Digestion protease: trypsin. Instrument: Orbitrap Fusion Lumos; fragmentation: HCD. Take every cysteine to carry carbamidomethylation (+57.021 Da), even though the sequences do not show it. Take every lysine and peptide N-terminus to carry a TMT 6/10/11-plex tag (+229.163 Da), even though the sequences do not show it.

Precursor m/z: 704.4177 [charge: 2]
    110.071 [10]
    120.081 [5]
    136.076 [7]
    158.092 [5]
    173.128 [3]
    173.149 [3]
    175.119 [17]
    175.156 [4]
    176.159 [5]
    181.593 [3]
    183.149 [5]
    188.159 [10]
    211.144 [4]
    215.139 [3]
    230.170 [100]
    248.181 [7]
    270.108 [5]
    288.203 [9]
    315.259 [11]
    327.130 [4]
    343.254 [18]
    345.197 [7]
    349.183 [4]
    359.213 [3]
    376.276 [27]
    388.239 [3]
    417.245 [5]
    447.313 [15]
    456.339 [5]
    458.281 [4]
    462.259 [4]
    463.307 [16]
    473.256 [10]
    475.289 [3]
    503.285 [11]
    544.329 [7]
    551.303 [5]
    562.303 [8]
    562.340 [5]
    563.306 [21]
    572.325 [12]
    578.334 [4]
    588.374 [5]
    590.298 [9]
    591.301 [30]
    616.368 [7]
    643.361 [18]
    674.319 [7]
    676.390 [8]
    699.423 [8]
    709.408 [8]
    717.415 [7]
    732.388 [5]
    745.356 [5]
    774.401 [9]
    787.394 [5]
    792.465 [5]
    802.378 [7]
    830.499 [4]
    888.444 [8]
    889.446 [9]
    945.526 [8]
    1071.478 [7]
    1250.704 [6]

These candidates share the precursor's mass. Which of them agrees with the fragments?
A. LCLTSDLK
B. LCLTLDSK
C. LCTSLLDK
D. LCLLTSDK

The answer is LCLTLDSK, option B.

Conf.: confident
Explained peaks: {"intact tag": 230.170, "a1": 315.259, "b1": 343.254, "y1": 376.276, "y2": 463.307, "a2": 475.289, "b2": 503.285, "y3": 578.334, "a3": 588.374, "b3": 616.368, "b4": 717.415, "y5": 792.465, "b5": 830.499, "b6": 945.526}